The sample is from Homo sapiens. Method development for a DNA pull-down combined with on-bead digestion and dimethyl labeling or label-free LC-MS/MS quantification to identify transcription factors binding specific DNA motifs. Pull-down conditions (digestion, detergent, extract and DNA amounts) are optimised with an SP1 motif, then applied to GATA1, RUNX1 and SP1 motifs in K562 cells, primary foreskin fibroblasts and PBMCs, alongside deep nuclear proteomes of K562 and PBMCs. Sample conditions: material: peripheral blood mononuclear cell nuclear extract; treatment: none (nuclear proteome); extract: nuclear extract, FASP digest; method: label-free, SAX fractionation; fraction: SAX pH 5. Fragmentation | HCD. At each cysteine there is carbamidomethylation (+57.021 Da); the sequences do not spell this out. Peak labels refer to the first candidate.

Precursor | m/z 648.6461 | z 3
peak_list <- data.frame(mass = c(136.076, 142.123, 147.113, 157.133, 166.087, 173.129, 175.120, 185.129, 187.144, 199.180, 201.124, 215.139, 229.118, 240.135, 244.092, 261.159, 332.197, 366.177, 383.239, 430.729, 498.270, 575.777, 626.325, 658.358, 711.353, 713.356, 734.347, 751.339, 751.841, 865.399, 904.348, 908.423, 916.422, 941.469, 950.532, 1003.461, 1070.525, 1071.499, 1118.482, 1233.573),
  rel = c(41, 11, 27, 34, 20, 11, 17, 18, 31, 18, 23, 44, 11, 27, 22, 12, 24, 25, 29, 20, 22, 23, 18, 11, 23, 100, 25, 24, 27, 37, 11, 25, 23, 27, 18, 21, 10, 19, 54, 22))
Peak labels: 136.076: Imm-Y, 147.113: y1, 173.129: internal-TV-CO, 187.144: a2, 201.124: internal-TV, 215.139: b2, 229.118: internal-VE, 244.092: internal-QD, 366.177: internal-VEH, 383.239: y3, 498.270: y4, 626.325: y5, 711.353: b6, 713.356: y6, 751.339: y12^2, 751.841: y12^2 M+1, 865.399: y14^2, 941.469: y8, 1003.461: b8, 1070.525: y9, 1118.482: b9, 1233.573: y10
Hits:
  LTVEHMYEDISQDHVK 99%
PTMs: none; Precursor error: +3.6 ppm; Matched intensity: 65%; Bond coverage: 11 of 15; Source protein: Ubiquitin-like-conjugating enzyme ATG3 (ATG3, Q9NT62); Protein positions: 227-242; Observed mass: 1942.916 Da; Order taken from the database: L1-T2, V3-E4, H5-M6, H14-V15